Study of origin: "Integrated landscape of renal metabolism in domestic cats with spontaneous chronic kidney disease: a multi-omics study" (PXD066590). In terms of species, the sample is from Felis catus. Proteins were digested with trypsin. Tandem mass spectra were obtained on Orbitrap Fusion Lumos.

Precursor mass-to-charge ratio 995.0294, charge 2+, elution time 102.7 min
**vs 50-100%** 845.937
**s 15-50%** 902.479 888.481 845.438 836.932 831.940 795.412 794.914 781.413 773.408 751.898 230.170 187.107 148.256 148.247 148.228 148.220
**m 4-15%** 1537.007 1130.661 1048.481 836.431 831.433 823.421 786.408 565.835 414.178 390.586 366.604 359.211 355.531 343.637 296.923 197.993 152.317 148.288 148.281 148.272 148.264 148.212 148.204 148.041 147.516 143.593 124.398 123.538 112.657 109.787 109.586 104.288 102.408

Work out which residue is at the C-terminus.
Alanine, symbol A.

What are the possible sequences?
1) (+229.16)-EWVEK(+229.16)PNC(+57.02)STLPA, very strong, 99%

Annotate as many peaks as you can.
187.107 [y2]; 230.170 [tag ion]; 359.211 [b1]; 773.408 [b4]; 786.408 [b9-NH3 2+]; 794.914 [b9 2+]; 795.412 [b9 2+ isotope]; 836.431 [b10-H2O 2+]; 836.932 [b10-NH3 2+]; 845.438 [b10 2+]; 1130.661 [b5]

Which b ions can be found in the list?
b1, b4, b5, b9 and b10.

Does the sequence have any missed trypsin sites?
No, none.